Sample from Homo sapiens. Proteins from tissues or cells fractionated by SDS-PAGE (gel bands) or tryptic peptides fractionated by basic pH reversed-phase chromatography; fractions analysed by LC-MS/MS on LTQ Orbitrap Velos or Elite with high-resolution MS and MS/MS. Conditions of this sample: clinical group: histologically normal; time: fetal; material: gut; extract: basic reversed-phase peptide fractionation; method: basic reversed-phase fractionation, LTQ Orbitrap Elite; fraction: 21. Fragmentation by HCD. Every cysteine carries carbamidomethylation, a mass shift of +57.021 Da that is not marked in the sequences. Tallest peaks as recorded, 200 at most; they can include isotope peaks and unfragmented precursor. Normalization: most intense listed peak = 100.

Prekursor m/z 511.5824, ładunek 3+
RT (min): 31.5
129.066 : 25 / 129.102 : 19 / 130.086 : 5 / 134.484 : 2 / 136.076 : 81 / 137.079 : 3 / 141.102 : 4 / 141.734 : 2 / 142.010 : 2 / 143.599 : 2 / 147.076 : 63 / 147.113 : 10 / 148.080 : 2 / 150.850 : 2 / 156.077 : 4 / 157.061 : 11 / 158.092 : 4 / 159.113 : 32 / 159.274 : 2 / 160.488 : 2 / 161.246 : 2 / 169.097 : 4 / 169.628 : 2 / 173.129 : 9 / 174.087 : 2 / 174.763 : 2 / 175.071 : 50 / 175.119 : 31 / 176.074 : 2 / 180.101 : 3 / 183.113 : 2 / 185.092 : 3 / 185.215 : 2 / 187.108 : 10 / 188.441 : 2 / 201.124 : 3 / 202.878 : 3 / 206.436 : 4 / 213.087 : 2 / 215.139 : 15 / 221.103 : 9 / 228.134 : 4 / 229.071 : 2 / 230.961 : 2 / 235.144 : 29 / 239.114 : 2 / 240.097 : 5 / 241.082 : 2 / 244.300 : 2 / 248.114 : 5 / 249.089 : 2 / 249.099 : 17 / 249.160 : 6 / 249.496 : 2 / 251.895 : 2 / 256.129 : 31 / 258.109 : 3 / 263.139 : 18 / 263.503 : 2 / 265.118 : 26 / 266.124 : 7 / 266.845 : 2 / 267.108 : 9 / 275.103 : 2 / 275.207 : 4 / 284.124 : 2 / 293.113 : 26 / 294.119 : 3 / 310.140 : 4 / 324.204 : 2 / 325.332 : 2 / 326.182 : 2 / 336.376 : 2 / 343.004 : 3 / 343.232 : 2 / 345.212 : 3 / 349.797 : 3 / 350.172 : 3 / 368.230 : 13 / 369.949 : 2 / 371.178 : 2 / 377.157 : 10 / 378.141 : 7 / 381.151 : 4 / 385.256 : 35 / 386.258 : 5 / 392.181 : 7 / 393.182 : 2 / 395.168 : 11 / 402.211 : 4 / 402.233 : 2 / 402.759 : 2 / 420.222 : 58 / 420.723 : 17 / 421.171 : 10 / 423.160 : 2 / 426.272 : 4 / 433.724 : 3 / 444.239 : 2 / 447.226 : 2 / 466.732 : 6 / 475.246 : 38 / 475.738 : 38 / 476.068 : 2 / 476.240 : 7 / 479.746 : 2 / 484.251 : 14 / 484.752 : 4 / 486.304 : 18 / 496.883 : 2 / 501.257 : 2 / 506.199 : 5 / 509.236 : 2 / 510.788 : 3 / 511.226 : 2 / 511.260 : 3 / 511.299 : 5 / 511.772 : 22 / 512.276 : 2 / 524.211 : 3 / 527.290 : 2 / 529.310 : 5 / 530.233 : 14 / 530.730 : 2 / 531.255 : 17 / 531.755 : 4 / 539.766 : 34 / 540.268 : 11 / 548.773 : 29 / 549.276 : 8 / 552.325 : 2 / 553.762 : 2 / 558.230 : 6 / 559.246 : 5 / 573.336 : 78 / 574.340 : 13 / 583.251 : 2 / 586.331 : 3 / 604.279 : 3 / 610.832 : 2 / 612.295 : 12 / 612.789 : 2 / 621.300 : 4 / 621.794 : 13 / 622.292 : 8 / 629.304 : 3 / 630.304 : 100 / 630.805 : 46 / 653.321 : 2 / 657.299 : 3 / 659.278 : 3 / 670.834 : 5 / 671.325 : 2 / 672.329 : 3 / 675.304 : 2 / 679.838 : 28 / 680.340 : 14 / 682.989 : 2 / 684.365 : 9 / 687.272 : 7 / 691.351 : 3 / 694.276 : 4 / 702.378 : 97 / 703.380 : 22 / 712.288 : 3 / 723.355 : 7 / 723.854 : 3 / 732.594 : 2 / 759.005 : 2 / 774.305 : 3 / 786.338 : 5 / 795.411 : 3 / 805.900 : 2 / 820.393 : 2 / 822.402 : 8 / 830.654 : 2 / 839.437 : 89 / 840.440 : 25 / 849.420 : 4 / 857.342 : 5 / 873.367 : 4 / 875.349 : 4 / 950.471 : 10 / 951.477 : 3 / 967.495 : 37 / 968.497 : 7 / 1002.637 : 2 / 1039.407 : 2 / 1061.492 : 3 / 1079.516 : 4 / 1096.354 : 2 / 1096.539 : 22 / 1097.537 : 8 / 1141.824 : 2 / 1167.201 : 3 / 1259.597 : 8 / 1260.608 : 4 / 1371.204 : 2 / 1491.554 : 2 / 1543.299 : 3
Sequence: SSVYEQHESTPLR (99%)
Mass error: -0.9 ppm
Intensity explained: 76%
Cleavages seen: 11 of 12
Organism: Homo sapiens
Order not fixed by the main ion series: P11-L12
Marked peaks: Imm-Y = 136.076 | Imm-Y isotope = 137.079 | a2 = 147.076 | a2 isotope = 148.080 | b2-H2O = 157.061 | y1-NH3 = 158.092 | int(SV-CO) = 159.113 | int(SV-H2O) = 169.097 | b2 = 175.071 | y1 = 175.119 | b2 isotope = 176.074 | int(SV) = 187.108 | y4-NH3 2+ = 235.144 | int(HE-CO) = 239.114 | int(EQ-H2O) = 240.097 | int(HE-H2O) = 249.099 | b3-H2O = 256.129 | int(EQ) = 258.109 | int(VY) = 263.139 | int(YE-CO) = 265.118 | int(QH) = 266.124 | int(HE) = 267.108 | int(YE-H2O) = 275.103 | int(YE) = 293.113 | int(YE) isotope = 294.119 | int(SVY) = 350.172 | y3-NH3 = 368.230 | int(EQH-H2O) = 377.157 | y3 = 385.256 | y3 isotope = 386.258 | int(VYE) = 392.181 | int(VYE) isotope = 393.182 | int(EQH) = 395.168 | y7 2+ = 420.222 | y7 2+ isotope = 420.723 | int(YEQ) = 421.171 | y8-H2O 2+ = 475.246 | y8-NH3 2+ = 475.738 | y8-NH3 2+ isotope = 476.240 | y8 2+ = 484.251 | y8 2+ isotope = 484.752 | y4 = 486.304 | int(EQHE) = 524.211 | y9-H2O 2+ = 539.766 | y9-H2O 2+ isotope = 540.268 | y9 2+ = 548.773 | y9 2+ isotope = 549.276 | int(YEQH) = 558.230 | y5 = 573.336 | y5 isotope = 574.340 | y10-H2O 2+ = 621.300 | y10-NH3 2+ = 621.794 | y10-NH3 2+ isotope = 622.292 | y10 2+ = 630.304 | y10 2+ isotope = 630.805 | y11-H2O 2+ = 670.834 | y11-NH3 2+ = 671.325 | y11 2+ = 679.838 | y11 2+ isotope = 680.340 | y6-H2O = 684.365 | y6 = 702.378 | y6 isotope = 703.380 | y12 2+ = 723.355 | y12 2+ isotope = 723.854 | y7 = 839.437 | y7 isotope = 840.440 | y8-NH3 = 950.471 | y8-NH3 isotope = 951.477 | y8 = 967.495 | y8 isotope = 968.497 | y9-NH3 = 1079.516 | y9 = 1096.539 | y9 isotope = 1097.537 | y10 = 1259.597 | y10 isotope = 1260.608